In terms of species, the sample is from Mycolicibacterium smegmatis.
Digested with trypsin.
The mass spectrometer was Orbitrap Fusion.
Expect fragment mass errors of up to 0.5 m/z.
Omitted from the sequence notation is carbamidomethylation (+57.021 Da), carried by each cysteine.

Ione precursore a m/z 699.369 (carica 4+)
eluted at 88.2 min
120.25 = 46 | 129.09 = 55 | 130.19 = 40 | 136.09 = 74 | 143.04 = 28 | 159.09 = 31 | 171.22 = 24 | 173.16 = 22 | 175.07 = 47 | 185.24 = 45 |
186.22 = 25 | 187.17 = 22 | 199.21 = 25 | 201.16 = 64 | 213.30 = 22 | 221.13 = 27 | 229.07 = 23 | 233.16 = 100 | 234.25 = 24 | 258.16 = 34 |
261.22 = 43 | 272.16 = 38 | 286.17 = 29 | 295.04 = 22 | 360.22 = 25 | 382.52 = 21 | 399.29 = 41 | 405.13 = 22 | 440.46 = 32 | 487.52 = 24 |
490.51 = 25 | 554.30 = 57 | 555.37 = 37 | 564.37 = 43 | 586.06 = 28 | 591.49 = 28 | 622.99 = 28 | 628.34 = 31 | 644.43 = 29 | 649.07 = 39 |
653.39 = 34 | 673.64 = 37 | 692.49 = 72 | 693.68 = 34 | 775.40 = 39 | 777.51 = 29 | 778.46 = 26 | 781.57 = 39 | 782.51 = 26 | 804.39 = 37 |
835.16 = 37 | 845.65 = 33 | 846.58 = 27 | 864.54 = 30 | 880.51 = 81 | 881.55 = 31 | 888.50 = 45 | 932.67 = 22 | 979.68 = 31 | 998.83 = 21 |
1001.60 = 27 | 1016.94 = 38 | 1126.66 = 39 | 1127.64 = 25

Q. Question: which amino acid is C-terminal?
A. Lysine, K.

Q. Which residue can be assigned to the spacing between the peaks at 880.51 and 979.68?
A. Difference 99.17, in line with valine (V) (residue mass 99.07).

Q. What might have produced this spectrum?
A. IFDDSGKSYIDGLSGLFVVQVGHGRK [near certain, 99%]

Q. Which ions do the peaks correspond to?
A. 120.25 (F immonium); 129.09 (y1-H2O); 136.09 (Y immonium); 233.16 (a2); 261.22 (b2); 286.17 (y2-NH3); 360.22 (y3); 490.51 (y9++); 554.30 (y5); 649.07 (y12++ or y18+++); 653.39 (y6); 692.49 (y13++); 777.51 (y15++); 781.57 (y7); 835.16 (y16++ or b16++); 845.65 (y24+++); 880.51 (y8); 881.55 (y8 M+1); 979.68 (y9); 1016.94 (y19++); 1126.66 (y10); 1127.64 (y10 M+1)

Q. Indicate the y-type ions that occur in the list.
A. y3, y5, y6, y7, y8, y9, y10, y13, y15, y19 and y24.